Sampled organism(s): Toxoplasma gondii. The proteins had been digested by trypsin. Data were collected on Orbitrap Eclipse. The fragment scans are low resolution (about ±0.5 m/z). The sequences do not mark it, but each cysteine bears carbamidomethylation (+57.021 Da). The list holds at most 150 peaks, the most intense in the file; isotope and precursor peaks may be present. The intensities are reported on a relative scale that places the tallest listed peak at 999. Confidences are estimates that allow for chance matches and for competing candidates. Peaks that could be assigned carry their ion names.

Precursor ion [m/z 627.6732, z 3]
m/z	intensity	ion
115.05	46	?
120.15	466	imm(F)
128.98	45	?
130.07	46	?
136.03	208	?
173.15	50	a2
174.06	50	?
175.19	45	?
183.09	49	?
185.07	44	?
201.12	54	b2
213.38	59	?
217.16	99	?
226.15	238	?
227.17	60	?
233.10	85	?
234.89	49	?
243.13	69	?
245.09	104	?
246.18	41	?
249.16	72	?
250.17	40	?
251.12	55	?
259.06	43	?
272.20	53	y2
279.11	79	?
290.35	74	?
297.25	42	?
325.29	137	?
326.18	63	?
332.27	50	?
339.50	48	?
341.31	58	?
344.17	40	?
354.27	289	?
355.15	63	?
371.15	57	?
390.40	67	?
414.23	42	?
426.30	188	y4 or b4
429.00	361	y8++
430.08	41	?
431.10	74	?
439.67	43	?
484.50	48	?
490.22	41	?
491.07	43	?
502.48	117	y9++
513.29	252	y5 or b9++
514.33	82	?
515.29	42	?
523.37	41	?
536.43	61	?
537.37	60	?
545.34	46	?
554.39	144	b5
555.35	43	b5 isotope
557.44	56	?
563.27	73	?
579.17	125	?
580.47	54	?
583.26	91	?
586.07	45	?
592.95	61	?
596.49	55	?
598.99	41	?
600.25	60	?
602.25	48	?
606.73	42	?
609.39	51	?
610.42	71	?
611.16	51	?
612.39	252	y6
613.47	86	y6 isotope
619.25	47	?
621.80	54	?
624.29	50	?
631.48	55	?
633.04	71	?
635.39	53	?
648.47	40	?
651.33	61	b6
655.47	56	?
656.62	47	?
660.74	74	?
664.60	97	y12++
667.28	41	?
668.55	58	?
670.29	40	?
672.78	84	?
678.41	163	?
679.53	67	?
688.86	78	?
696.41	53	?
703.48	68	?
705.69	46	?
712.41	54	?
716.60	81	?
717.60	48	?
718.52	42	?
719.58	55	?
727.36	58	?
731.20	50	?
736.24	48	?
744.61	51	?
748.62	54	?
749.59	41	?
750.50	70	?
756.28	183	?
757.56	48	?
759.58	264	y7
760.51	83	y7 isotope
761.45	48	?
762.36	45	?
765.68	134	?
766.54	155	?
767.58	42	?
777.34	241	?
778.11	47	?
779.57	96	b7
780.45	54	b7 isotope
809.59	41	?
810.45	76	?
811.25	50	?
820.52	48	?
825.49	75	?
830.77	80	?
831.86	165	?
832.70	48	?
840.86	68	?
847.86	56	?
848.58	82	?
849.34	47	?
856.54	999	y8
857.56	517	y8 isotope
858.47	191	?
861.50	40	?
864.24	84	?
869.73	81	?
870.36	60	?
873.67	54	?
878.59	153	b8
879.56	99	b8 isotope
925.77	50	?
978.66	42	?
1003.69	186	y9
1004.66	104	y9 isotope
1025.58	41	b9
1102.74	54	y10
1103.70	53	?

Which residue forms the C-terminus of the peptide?
That is arginine (R).

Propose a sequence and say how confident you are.
LSPQQPQVFPFVSPGPR [confident]

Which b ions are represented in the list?
b2, b5, b6, b7, b8 and b9.

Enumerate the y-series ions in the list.
y2, y6, y7, y8, y9, y10 and y12.

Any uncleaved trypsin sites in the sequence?
Missed sites: 0.